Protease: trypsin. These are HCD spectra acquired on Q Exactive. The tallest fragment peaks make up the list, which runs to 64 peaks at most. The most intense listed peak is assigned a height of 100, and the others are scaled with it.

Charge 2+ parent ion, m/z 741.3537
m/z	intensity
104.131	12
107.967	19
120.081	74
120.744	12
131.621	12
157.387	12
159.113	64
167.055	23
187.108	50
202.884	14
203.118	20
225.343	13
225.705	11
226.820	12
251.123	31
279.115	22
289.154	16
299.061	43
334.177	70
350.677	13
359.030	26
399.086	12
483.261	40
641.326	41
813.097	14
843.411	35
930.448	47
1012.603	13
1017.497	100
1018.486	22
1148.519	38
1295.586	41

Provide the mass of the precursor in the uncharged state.
That works out to 1480.693 Da: (m/z − 1.00728) × 2.

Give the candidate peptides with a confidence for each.
SVFMSSTTSASGTGR(+6)
How sure: 0.99

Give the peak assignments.
mz,ion
120.081,Imm-F
159.113,a2
187.108,b2
279.115,internal-FM
334.177,b3
483.261,y5
641.326,y7
843.411,y9
930.448,y10
1017.497,y11
1148.519,y12
1295.586,y13

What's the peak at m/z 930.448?
m/z 930.448: y10, the last 10 residues (STTSASGTGR), charge 1+.